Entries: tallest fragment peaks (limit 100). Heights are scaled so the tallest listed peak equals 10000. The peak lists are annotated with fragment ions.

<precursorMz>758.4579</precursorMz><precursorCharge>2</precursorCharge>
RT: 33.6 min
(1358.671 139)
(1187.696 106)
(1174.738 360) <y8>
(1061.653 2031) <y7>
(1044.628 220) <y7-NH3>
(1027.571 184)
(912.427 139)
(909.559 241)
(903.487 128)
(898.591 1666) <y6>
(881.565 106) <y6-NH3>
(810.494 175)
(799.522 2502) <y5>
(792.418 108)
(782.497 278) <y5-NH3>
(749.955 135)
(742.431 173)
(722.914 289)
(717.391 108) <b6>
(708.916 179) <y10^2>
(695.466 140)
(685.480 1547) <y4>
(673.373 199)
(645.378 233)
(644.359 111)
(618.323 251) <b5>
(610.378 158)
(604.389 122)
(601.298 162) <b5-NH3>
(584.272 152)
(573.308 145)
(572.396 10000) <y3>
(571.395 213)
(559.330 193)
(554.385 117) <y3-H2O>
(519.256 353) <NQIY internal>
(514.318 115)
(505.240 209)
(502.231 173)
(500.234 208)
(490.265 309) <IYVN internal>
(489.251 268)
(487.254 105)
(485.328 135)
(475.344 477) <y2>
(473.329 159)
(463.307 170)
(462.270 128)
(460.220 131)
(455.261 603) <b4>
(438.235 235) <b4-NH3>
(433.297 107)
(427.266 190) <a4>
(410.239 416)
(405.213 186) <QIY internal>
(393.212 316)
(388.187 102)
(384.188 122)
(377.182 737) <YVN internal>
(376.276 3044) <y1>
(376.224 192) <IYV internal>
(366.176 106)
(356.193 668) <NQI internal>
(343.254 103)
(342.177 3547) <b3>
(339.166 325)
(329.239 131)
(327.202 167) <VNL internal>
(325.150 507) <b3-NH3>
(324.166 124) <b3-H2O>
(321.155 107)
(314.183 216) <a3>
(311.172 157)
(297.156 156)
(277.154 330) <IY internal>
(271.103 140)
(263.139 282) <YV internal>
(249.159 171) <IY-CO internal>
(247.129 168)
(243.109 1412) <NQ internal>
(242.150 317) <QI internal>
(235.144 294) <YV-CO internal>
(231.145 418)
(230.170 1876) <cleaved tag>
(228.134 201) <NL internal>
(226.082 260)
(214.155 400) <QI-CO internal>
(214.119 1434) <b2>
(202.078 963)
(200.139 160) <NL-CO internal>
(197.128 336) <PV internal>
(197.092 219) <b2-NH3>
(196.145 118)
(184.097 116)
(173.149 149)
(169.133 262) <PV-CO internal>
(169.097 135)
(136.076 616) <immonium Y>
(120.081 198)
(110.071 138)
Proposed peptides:
  VNQIYVNLPVK[TMT6plex]	99%
Chemical formula: C68[13C]4H119N16[15N]O18; Calculated monoisotopic mass: 1514.9024 Da; Protein match: Glyoxalase/bleomycin resistance/extradiol dioxygenase family protein (EU348_09745, A0A411DM59); Neutral mass: 1514.901 Da; Order taken from the database: none

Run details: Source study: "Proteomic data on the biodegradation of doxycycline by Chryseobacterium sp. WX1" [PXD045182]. The analysed material came from Chryseobacterium sp. P567. Cells lysed in 8 M urea/1% SDS with sonication, BCA quantified, reduced, alkylated, digested; peptides TMT-labelled, pooled, fractionated by high-pH C18 UPLC; fractions analysed on Orbitrap Exploris 480. Sample details: strain: WX1; material: cells; time: 24 h; medium: doxycycline degradation medium. The protease here was trypsin. MS2 spectra: HCD, acquired on Orbitrap Exploris 480.